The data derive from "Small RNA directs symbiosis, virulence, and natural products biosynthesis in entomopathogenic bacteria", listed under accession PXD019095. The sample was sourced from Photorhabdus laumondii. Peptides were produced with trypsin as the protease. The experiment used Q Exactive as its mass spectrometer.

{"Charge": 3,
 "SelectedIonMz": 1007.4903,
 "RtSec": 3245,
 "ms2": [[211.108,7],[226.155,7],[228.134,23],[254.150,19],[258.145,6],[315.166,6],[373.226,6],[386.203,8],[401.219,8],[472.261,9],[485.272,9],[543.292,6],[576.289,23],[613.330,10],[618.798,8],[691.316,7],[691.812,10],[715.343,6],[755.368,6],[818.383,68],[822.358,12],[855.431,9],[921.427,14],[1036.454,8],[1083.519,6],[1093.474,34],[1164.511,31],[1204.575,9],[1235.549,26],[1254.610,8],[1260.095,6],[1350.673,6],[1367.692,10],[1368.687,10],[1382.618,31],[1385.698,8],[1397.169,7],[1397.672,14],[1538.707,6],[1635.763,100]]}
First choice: VQSGLQGNATQTSIPGVFAAGDVMDHTYR
Probability correct: 99%
Mods: none
Theoretical neutral mass: 3019.4458 Da
Precursor error: +1.1 ppm
Intensity explained: 94%
Bond coverage: 16 of 28
Protein match: Thioredoxin reductase (trxB, A0A6L9JKW9)
Taxon: Photorhabdus laumondii
Observed mass: 3019.449 Da
Order not fixed by the main ion series: V1-Q2, G4-L5, G7-A9, T10-I14, G16-V17, H26-R29
Fragment matches: {"y4": 576.289, "y5": 691.316, "y6": 822.358, "y7": 921.427, "y8": 1036.454, "y9": 1093.474, "y10": 1164.511, "y11": 1235.549, "y12": 1382.618, "y12^2": 691.812, "y14": 1538.707, "y15": 1635.763, "y15^2": 818.383, "y20^2": 1083.519, "y23^2": 1204.575, "y27^2": 1397.169, "b2": 228.134, "b3": 315.166, "b5": 485.272, "b6": 613.330, "b9": 855.431, "b14": 1385.698, "y24-NH3^2": 1260.095, "b2-NH3": 211.108, "b13-H2O": 1254.610, "b14-H2O": 1367.692, "b14-NH3": 1368.687, "internal PGV": 254.150, "internal SGL": 258.145, "internal QSGL": 386.203, "internal PGVF": 401.219, "internal PGVFA": 472.261, "internal PGVFAA": 543.292, "y27^2 13C": 1397.672}